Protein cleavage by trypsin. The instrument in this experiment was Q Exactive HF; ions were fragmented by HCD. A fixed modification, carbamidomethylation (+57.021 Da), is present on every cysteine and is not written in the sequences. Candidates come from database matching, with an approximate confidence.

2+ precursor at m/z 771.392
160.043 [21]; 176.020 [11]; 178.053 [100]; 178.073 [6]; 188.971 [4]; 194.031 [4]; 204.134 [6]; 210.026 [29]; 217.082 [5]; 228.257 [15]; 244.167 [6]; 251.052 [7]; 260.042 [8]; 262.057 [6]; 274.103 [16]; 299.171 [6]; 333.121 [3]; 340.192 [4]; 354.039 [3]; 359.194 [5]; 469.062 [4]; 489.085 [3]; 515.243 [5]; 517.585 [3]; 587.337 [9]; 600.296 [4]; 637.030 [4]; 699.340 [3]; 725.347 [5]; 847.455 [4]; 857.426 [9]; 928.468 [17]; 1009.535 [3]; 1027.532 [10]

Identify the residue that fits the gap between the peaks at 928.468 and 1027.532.
Observed 99.064, residue mass 99.068, matched to valine (V).

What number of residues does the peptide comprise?
15 amino acid residues.

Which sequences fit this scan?
  SEGLQVAGTVCHVGK - high

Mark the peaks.
204.134 [y_2]; 217.082 [b_2]; 274.103 [b_3]; 299.171 [internal GLQ]; 515.243 [b_5]; 600.296 [y_5]; 725.347 [b_8-NH3]; 857.426 [y_8]; 928.468 [y_9]; 1009.535 [y_10-H2O]; 1027.532 [y_10]

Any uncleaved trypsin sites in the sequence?
Count: 0.

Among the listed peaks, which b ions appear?
b2, b3 and b5.

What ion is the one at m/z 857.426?
It is y_8 at m/z 857.426: the last 8 residues (GTVCHVGK), charge 1+.